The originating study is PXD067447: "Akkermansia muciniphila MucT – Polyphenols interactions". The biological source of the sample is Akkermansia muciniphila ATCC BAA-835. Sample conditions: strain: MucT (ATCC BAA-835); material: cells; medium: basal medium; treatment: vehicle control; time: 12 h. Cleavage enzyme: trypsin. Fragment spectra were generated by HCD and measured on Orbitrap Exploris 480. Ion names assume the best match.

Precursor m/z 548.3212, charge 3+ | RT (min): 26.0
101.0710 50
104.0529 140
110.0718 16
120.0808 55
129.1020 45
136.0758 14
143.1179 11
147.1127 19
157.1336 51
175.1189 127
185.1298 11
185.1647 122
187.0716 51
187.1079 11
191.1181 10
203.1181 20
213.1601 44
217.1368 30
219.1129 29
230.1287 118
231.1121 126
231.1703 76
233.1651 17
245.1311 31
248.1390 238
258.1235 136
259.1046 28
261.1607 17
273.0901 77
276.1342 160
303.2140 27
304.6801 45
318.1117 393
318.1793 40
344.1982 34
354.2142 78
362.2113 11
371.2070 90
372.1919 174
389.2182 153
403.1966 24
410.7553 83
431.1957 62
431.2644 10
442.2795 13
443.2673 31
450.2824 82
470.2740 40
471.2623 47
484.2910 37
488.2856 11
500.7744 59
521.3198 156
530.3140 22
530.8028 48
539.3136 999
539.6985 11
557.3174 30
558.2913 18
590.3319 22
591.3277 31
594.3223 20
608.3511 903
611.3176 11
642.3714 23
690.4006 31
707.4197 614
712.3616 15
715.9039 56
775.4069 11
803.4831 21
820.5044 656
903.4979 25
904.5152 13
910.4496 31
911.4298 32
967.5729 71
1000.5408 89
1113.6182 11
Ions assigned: 147.1127 = y1 | 903.4979 = y9 | 1000.5408 = y10 | 500.7744 = y10^2 | 1113.6182 = y11 | 557.3174 = y11^2 | 642.3714 = y13^2 | 715.9039 = y14^2 | 213.1601 = b2 | 431.2644 = b4 | 129.1020 = y1-18 | 185.1647 = a2 | 120.0808 = Imm-F
Peptide: VIFAVLPAKNSSPATK
Estimated confidence: good, 90%
Calculated mass: 1641.9454 Da; Backbone bonds with an ion: 7 of 15; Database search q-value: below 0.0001; Source protein: Biopolymer transporter ExbD (Amuc_0547, B2UP15); Protein positions: 151-166; Organism: Akkermansia muciniphila; Precursor neutral mass: 1641.942 Da